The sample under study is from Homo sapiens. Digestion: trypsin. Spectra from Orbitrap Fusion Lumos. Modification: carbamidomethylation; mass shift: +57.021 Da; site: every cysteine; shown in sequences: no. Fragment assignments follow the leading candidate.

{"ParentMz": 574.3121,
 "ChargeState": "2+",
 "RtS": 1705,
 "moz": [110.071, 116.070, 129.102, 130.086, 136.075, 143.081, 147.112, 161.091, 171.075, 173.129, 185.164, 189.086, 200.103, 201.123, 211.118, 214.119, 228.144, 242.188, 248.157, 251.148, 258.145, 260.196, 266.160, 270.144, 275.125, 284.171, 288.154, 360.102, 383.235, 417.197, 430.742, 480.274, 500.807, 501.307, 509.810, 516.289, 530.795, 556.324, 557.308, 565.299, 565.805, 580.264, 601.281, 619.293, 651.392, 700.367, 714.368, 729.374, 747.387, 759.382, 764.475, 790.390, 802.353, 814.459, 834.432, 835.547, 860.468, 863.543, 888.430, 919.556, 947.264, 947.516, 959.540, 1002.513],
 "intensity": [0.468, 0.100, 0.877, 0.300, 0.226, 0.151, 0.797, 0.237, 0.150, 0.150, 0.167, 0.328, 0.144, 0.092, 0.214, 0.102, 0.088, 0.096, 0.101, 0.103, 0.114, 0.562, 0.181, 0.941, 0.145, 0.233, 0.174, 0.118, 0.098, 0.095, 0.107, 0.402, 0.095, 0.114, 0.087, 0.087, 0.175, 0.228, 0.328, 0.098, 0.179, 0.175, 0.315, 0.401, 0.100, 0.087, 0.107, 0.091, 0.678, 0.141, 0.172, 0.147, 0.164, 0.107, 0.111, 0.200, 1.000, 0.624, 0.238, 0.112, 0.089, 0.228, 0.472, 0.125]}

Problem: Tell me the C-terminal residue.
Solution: Lysine (K)

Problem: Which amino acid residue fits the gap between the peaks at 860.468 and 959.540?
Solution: Gap of 99.072 observed, consistent with residue mass 99.068 for valine (V).

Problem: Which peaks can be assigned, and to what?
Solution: y7 860.468, b3-H2O 270.144, y1-H2O 129.102, y1 147.112, y6 747.387, y2 260.196, y8 959.540, y8++ 480.274, y5 619.293, b2 189.086, y5-H2O 601.281, y1-NH3 130.086, b8 888.430, a2 161.091, prec-NH3++ 565.805, y9++ 530.795, b3 288.154, b2-H2O 171.075, internal-TV-CO 173.129, b7 759.382, internal-DDE 360.102, y7++ 430.742, prec-H2O++ 565.299, internal-TV 201.123, y6-H2O 729.374

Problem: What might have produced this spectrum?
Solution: STVLKDDELK [confident]